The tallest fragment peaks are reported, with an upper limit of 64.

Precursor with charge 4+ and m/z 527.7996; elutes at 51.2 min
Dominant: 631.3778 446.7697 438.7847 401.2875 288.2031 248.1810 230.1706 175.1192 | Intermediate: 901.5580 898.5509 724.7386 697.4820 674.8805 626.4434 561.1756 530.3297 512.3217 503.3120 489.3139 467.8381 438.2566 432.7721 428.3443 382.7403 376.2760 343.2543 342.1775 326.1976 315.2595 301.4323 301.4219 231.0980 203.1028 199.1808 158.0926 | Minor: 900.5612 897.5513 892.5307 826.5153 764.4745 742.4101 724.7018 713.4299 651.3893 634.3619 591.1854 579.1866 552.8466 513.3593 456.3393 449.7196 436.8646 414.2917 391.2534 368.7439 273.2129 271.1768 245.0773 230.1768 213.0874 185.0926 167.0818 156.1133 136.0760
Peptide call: [TMT6plex]-RQHLQLVEDETELLR
Est. probability: 99%
Modifications: a TMT 6/10/11-plex tag on the N-terminus; Chemical formula: C88[13C]4H155N26[15N]O29; Theoretical neutral mass: 2107.1589 Da; Error: +4.9 ppm; Matched intensity: 53%; Backbone bonds with an ion: 11 of 14; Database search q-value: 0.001; Protein: Microtubule cross-linking factor 3 (Mtcl3, Q6NZL0); Specificity: one end was not made by the enzyme; Order not shown by the fragments: R1-H3, E8-D9
Ion assignments:
b5++: 446.77
y1: 175.12
tag ion: 230.17
y3: 401.29
y5: 631.38
y2: 288.20
y4: 530.33
b3++: 326.20
b6++: 503.31
b4++: 382.74
y1-NH3: 158.09
int ET-CO: 203.10
int ET: 231.10
b9++: 674.88
b5-NH3++: 438.26
y4-H2O: 512.32
y6-H2O: 742.41
int ET-H2O: 213.09
b4: 764.47
y2-NH3: 271.18
b3: 651.39
b7++: 552.85
b3-NH3: 634.36
int ED: 245.08
b5: 892.53

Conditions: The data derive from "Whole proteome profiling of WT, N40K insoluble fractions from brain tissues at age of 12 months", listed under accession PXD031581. The specimen is from Mus musculus. The sample: run type: fraction series; material: hippocampus; time: 12 months of age; extract: RIPA-insoluble fraction (8 M urea, 2% SDS); tmt mix: wild type and N40K transgenic; fraction: 34. The proteins were cleaved with trypsin. Fragmentation by HCD; spectra measured on Q Exactive HF.